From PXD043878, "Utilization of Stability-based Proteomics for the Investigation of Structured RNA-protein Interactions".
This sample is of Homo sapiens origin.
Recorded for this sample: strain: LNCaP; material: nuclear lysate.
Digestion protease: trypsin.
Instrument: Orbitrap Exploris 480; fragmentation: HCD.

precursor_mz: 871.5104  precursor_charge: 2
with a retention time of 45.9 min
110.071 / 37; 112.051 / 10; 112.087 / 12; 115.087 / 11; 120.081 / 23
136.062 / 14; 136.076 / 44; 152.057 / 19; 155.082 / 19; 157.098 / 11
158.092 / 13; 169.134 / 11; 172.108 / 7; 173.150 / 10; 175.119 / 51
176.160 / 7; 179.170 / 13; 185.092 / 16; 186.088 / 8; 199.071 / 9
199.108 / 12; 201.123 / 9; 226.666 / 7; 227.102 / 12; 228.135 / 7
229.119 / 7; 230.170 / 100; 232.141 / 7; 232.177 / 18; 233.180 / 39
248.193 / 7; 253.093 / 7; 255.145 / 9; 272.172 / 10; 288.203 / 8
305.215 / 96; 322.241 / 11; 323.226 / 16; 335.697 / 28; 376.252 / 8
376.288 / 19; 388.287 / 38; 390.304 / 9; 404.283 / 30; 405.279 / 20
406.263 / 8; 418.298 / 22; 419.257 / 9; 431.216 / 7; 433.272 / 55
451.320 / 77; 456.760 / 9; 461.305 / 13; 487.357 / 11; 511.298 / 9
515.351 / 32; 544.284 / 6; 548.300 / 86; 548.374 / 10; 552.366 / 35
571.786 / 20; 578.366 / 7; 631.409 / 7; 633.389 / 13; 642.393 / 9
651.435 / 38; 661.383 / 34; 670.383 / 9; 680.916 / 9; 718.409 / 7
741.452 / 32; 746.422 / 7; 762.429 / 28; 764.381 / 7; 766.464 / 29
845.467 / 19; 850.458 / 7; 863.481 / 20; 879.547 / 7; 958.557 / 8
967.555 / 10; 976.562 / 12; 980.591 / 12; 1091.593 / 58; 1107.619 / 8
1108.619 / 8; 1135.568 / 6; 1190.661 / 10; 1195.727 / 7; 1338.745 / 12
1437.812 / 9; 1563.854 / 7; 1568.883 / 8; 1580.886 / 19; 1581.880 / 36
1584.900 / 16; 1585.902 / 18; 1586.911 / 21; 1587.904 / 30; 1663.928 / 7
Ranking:
  [+304.2071]-QDLTTLDVTK[+304.2071] - near certain
Mass error: -3.2 ppm | Share of listed intensity explained: 35% | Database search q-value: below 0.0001 | Precursor neutral mass: 1741.006 Da
Peaks accounted for: 451.320 is y1; 552.366 is y2; 651.435 is y3; 766.464 is y4; 879.547 is y5; 980.591 is y6; 433.272 is b1; 548.300 is b2; 661.383 is b3; 762.429 is b4; 863.481 is b5; 976.562 is b6; 1091.593 is b7; 1190.661 is b8; 845.467 is b5-H2O; 958.557 is b6-H2O; 405.279 is a1; 633.389 is a3; 431.216 is int DLTT; 305.215 is whole tag